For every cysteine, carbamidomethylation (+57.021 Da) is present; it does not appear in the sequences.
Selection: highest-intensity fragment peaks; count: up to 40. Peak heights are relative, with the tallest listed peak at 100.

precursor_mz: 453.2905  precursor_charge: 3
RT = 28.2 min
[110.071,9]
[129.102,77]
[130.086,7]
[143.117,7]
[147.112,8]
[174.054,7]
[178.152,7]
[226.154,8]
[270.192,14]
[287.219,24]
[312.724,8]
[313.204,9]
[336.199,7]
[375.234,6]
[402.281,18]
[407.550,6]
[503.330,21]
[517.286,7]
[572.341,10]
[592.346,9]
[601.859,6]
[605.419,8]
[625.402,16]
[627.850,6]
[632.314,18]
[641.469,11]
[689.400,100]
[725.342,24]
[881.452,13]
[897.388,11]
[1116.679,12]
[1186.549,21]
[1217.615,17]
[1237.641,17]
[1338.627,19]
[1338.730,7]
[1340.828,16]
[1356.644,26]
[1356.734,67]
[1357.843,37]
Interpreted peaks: 147.112 (y1 +K), 592.346 (y5), 689.400 (y6 +P), 1116.679 (y10), 129.102 (y1-H2O), 130.086 (y1-NH3), 625.402 (y6-CH4SO)
Top hit: KIIKSVPGKLM(+15.99)K, 90%
PTMs: oxidation on M11 | Calculated mass: 1356.8527 Da | Share of listed intensity explained: 32% | Backbone bonds with an ion: 4 of 11 | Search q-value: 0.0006 | Protein: Sorting nexin-14 (SNX14, Q9Y5W7) | Protein positions: 704-715 | Measured neutral mass: 1356.850 Da | Residues the ladder does not order: K1-I2, I3-V6, G8-M11

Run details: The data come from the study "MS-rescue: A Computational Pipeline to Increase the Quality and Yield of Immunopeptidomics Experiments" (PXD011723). Source species: Homo sapiens. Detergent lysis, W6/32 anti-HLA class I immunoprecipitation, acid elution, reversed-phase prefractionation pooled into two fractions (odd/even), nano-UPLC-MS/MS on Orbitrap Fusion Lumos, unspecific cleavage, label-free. Undigested sample; no protease applied. Data were collected on Orbitrap Fusion Lumos.